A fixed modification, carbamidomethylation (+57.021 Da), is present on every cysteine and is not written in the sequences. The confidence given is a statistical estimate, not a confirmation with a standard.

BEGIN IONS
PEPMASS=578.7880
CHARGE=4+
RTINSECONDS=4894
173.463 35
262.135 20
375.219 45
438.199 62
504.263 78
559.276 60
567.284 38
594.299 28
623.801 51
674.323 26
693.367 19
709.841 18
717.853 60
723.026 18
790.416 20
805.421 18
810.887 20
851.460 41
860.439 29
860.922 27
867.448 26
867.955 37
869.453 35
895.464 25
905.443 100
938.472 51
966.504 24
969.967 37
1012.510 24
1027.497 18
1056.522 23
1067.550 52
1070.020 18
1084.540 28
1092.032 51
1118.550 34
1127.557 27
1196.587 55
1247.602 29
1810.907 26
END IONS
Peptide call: EGSFRVTTATEQAEREEIMK
Probability: 99%
Alternative assignments: n/a
Modified residues: none
Molecular formula: C96H158N28O36S
Calculated mass: 2311.1114 Da
Share of listed intensity explained: 66%
Backbone bonds with an ion: 12 of 19
Protein match: Protein numb homolog (Numb, Q9QZS3)
Residues: 192-211
Order taken from the database: G2-F4, Q12-E16
Fragment matches:
805.42: y6
262.14: z2
375.22: z3
504.26: z4
559.28: z9++
623.80: z10++
674.32: z11++
709.84: z12++
810.89: z14++
938.47: z16++
723.03: z19+++
438.20: c4
594.30: c5
693.37: c6
895.46: c8
966.50: c9
1067.55: c10
1196.59: c11
905.44: c16++
969.97: c17++
1092.03: c19++
790.42: z6+H
1118.55: z9+H
1247.60: z10+H

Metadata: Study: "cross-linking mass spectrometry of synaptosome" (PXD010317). Taxon: Mus musculus. Conditions of this sample: run type: fraction series; strain: C57BL/6; material: cerebellum; extract: synaptosome fraction; treatment: DSSO cross-linking; fraction: SCX fraction 19. Protease: trypsin. Which instrument and fragmentation? LTQ Orbitrap Elite and ETD.